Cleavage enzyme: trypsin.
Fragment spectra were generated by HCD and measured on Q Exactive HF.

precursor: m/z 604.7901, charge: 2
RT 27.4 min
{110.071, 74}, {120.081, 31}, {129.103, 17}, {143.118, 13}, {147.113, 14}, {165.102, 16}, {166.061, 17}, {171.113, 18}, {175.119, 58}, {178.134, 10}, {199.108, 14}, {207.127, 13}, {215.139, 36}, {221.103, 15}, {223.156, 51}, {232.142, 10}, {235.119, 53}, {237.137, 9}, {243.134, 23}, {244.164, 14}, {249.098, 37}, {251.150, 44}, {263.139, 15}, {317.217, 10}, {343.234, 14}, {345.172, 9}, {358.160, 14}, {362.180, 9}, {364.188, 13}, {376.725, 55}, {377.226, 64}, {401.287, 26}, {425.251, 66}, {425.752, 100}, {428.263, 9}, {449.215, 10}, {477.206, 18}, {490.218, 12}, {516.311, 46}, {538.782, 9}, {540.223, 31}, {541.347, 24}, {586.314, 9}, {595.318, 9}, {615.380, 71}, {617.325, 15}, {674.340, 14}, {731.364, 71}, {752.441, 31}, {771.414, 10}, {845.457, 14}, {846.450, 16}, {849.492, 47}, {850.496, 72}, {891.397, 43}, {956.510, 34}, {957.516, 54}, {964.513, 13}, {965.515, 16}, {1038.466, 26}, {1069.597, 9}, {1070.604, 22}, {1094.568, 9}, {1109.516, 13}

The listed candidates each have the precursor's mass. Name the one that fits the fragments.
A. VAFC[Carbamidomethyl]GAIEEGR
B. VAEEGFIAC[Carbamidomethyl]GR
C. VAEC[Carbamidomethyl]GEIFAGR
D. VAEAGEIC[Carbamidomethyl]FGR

A = VAFC[Carbamidomethyl]GAIEEGR. b and y ion matches: 9 for A, 6 for B, 5 for C and 5 for D.

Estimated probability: 99%
Labelled peaks: 120.081 F immonium; 143.118 a2; 171.113 b2; 175.119 y1; 232.142 y2; 490.218 y4; 674.340 y6; 731.364 y7; 891.397 y8; 1038.466 y9; 1109.516 y10
Probable second peptide in the scan: LEDPHVDIIR, charge 2, m/z 603.83; its peaks: 243.134 b2; 358.160 b3; 401.287 y3; 516.311 y4; 615.380 y5; 752.441 y6; 849.492 y7; 964.513 y8